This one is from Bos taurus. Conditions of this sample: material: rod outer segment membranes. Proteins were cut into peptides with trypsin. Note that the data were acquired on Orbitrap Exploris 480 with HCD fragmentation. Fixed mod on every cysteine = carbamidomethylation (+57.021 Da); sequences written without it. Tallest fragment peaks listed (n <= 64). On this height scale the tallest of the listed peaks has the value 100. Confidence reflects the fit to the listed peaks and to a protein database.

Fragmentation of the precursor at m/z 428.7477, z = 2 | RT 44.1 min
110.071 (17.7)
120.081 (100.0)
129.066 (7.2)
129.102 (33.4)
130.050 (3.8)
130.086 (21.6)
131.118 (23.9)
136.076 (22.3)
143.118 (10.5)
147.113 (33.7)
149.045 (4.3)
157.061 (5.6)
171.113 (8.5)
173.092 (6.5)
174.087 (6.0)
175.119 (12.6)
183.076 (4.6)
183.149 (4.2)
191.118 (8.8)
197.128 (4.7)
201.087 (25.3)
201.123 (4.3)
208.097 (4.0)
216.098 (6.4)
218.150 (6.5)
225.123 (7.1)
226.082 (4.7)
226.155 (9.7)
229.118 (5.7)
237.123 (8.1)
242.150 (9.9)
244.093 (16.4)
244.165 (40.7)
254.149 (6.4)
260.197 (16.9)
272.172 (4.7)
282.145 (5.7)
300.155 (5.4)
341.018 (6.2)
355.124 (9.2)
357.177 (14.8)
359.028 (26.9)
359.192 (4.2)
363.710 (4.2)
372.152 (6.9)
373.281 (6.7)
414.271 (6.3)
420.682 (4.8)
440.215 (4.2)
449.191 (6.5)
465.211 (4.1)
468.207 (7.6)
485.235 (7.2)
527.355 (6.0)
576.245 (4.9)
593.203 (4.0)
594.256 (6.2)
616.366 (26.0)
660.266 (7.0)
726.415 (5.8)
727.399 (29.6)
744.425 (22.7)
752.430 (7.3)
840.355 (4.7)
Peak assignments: y1-H2O (129.102) | y1-NH3 (130.086) | y1 (147.113) | a2 (174.087) | y2-H2O (226.155) | y2 (244.165) | y4 (414.271) | y5 (527.355)
Call: NSQLGIPK
Certainty: 0.80
Neutral mass: 855.481 Da